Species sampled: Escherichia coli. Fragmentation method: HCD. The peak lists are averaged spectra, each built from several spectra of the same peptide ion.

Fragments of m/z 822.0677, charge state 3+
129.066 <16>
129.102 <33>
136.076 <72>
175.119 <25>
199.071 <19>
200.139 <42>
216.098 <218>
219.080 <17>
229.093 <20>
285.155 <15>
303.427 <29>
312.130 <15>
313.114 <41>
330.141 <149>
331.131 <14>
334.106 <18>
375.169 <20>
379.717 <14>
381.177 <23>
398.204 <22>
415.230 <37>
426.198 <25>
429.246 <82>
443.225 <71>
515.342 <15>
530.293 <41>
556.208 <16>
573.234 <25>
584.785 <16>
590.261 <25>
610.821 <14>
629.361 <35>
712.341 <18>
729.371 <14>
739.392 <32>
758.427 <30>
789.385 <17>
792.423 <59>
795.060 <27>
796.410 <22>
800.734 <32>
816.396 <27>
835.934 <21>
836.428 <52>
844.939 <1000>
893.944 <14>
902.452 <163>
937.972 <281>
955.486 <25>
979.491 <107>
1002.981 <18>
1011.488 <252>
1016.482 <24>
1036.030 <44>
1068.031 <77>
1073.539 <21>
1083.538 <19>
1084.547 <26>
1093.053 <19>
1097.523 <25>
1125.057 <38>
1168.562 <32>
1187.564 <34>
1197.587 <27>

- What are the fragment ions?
  m/z 175.119: y1
m/z 199.071: b2-NH3
m/z 216.098: b2
m/z 219.080: M(ox)A internal
m/z 229.093: NN internal
m/z 312.130: b3-H2O
m/z 313.114: b3-NH3
m/z 330.141: b3
m/z 334.106: M(ox)AD internal
m/z 375.169: NLM(ox) internal
m/z 379.717: y7 2+
m/z 415.230: a4
m/z 426.198: b4-NH3
m/z 443.225: b4
m/z 515.342: y4
m/z 573.234: b5-NH3
m/z 590.261: b5
m/z 610.821: y11 2+
m/z 739.392: y14 2+
m/z 758.427: y7
m/z 796.410: y15 2+
m/z 800.734: precursor-CH4SO 3+
m/z 816.396: precursor-NH3 3+
m/z 835.934: y16-H2O 2+
m/z 836.428: y16-NH3 2+
m/z 844.939: y16 2+
m/z 893.944: y17-NH3 2+
m/z 902.452: y17 2+
m/z 937.972: y18 2+
m/z 979.491: y19-CH4SO 2+
m/z 1002.981: y19-NH3 2+
m/z 1011.488: y19 2+
m/z 1036.030: y20-CH4SO 2+
m/z 1068.031: y20 2+
m/z 1093.053: y21-CH4SO 2+
m/z 1125.057: y21 2+

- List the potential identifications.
  TNNLM(ox)ADPNGSLFSVEGGEIRAR - confident, 99%

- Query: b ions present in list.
  b2, b3, b4 and b5.

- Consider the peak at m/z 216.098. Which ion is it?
  The signal at m/z 216.098 is annotated b2: the first 2 residues (TN), charge 1+.

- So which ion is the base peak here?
  At m/z 844.939: y16 2+, corresponding to the last 16 residues (PNGSLFSVEGGEIRAR), charge 2+.

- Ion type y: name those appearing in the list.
  y1, y4, y7, y11, y14, y15, y16, y17, y18, y19, y20 and y21.